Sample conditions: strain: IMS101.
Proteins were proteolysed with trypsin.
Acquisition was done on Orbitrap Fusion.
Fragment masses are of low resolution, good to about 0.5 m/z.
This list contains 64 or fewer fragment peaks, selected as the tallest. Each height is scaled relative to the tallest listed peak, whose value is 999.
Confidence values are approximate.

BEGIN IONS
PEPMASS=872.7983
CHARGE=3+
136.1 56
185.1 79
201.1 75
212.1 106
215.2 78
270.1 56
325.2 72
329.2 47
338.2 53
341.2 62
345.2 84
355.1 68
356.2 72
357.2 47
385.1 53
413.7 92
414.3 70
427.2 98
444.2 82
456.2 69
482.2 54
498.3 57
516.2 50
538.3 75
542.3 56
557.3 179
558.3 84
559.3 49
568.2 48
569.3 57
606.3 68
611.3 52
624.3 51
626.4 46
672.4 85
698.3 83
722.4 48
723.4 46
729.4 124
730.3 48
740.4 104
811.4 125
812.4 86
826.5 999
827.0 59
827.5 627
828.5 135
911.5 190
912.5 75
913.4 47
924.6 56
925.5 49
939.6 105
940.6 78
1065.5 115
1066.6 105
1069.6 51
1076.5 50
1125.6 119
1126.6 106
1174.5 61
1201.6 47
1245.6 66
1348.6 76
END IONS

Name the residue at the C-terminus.
That is arginine (R).

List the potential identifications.
* EILAELAAISTTDYGEIPGDLVGLR	confident, 99%

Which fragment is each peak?
  345.2 y3
  444.2 y4
  557.3 y5
  672.4 y6
  729.4 y7
  826.5 y8
  413.7 y8²⁺
  939.6 y9
  1125.6 y11
  356.2 b3
  427.2 b4
  740.4 b7
  811.4 b8
  924.6 b9
  338.2 b3-H2O
  538.3 b5-H2O
  722.4 b7-H2O
  215.2 a2
  136.1 imm(Y)
  558.3 y5 isotope
  730.3 y7 isotope
  940.6 y9 isotope
  1126.6 y11 isotope

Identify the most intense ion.
The ion y8 accounts for m/z 826.5: the last 8 residues (PGDLVGLR), charge 1+.

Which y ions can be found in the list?
y3, y4, y5, y6, y7, y8, y9 and y11.